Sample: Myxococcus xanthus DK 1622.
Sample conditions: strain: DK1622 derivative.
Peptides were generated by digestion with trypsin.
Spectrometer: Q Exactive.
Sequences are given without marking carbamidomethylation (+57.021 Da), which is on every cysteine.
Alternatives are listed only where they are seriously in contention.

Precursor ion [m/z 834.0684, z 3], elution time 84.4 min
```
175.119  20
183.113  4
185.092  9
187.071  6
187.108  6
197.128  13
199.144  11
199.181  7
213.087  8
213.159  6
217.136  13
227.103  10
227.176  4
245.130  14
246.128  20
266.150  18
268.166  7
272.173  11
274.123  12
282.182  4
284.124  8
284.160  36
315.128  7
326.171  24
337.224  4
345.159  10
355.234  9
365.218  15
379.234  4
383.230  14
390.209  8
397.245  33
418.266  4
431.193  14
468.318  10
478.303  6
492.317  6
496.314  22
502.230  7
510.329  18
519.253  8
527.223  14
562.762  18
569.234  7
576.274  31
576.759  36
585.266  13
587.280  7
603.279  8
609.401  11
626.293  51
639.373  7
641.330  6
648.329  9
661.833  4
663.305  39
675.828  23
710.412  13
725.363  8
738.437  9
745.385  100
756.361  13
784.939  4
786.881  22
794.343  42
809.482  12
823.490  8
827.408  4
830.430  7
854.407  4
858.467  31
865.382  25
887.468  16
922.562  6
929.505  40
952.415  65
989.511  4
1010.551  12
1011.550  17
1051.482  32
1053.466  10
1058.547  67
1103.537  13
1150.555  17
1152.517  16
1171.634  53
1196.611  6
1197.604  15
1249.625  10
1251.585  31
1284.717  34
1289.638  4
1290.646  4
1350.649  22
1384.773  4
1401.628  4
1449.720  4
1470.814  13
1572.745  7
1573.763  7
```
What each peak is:
175.119  y1 +R
390.209  y3 +TN
519.253  y4 +E
576.274  y5 +G
663.305  y6 +S
794.343  y7 +M
865.382  y8 +A
952.415  y9 +S
1051.482  y10 +V
1150.555  y11 +V
1249.625  y12 +V
274.123  b2 +CL
345.159  b3 +A
527.223  b10²⁺
1152.517  b11 +V
576.759  b11²⁺
1251.585  b12 +V
626.293  b12²⁺
1350.649  b13 +V
675.828  b13²⁺
1449.720  b14 +V
725.363  b14²⁺
502.230  y4-NH3
246.128  a2
Peptide candidates:
- CLAAQEAGHDVVVVVSAMSGETNR - 0.99
Monoisotopic mass: 2499.1846 Da
Matched intensity: 35%
Bond coverage: 15 of 23
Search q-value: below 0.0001
Organism: Myxococcus xanthus